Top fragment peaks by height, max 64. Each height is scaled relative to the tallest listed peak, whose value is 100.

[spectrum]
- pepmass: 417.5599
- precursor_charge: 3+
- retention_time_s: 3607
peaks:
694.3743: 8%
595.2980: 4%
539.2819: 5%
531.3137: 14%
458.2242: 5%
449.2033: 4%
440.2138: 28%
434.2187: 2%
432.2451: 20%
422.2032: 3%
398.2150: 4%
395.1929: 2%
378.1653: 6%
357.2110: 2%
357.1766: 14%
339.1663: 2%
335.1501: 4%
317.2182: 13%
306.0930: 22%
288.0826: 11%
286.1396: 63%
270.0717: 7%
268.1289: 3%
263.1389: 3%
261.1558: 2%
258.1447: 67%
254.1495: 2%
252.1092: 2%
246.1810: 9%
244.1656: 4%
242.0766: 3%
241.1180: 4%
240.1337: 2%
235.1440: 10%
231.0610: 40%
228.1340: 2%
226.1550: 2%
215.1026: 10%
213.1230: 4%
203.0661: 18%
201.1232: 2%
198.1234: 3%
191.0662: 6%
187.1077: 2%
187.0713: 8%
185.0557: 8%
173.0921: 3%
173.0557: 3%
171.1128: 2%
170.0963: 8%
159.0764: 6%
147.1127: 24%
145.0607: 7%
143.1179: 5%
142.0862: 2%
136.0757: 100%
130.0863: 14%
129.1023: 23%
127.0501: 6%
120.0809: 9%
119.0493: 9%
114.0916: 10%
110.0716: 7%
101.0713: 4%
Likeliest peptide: (cam)-DLATVYVDAVK
Posterior probability: 80%
Close rivals: D(cam)LATVYVDAVK (10%)
The doubt is over which residue is modified.
Protein's organism: Equus caballus
Assigned peaks (best match):
ion	m/z
y1	147.1127
y2	246.1810
y3	317.2182
y4	432.2451
y5	531.3137
y6	694.3743
b1	173.0557
b2	286.1396
b3	357.1766
b4	458.2242
y1-H2O	129.1023
y1-NH3	130.0863
b2-H2O	268.1289
b3-H2O	339.1663
b4-H2O	440.2138
b5-H2O	539.2819
a1	145.0607
a2	258.1447
AV-CO internal	143.1179
DA-CO internal	159.0764
AV internal	171.1128
AT internal	173.0921
DA internal	187.0713
VD-CO internal	187.1077
TV internal	201.1232
VD internal	215.1026
VY-CO internal	235.1440
VY internal	263.1389
YVD internal	378.1653
YVDA internal	449.2033
Y immonium	136.0757

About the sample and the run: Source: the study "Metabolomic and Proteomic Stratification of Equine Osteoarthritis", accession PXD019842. The sample under study is from Equus caballus. The sample: material: synovial fluid; extract: ProteoMiner depleted. Digestion of the proteins employed trypsin. Source instrument: Q Exactive.